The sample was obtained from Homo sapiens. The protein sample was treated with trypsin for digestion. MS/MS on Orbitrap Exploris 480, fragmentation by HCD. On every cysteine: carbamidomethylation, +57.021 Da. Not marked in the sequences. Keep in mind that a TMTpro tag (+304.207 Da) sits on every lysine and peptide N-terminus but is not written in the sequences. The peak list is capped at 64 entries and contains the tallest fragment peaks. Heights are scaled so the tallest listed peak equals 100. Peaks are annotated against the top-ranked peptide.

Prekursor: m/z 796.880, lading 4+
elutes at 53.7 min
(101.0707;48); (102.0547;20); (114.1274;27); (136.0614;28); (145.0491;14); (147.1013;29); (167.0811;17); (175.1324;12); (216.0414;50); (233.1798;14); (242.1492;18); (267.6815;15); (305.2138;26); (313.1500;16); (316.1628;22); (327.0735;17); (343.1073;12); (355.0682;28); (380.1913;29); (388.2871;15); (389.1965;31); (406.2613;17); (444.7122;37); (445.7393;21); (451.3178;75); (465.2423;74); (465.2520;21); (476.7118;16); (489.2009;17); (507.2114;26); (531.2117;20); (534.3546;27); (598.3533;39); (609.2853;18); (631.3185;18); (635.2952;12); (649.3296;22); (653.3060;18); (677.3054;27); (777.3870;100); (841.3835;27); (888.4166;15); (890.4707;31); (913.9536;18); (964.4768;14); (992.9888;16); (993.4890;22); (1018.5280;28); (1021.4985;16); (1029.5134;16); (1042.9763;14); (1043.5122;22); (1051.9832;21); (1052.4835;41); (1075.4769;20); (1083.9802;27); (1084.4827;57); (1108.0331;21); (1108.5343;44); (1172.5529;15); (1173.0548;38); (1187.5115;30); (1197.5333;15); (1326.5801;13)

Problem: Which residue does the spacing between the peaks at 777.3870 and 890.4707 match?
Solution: The step is 113.0837; leucine or isoleucine (L/I) has residue mass 113.0841 and matches it.

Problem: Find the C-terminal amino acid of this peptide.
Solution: K, that is, lysine.

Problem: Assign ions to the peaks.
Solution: y1 = 451.32; y2 = 598.35; y3 = 841.38; y15^2+ = 1083.98; b1 = 465.24; b3 = 649.33; b4 = 777.39; b5 = 890.47; b6 = 1018.53; b13^2+ = 913.95; b14^2+ = 964.48; b15^2+ = 992.99; b16^2+ = 1043.51; b17^2+ = 1108.03; b18^2+ = 1172.55; y2-CH4SO = 534.35; y4-H2O^2+ = 476.71; y15-CH4SO^2+ = 1051.98; y15-NH3^2+ = 1075.48; b3-H2O = 631.32; int. PSQ = 313.15; Imm-Q = 101.07; Imm-E = 102.05; Imm-Y(ph) = 216.04; tag ion = 305.21; b15^2+ isotope = 993.49; y15-CH4SO^2+ isotope = 1052.48; y15^2+ isotope = 1084.48; b17^2+ isotope = 1108.53; b18^2+ isotope = 1173.05

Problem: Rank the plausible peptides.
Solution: CPSQLQPAPREEETGTEEY[+79.9663]M[+15.9949]K - confident

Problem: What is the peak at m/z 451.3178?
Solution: At m/z 451.3178 the ion is y1, which denotes the last residue (K), charge 1+.

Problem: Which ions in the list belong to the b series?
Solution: b1, b3, b4, b5, b6, b13, b14, b15, b16, b17 and b18.

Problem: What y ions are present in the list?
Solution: y1, y2, y3 and y15.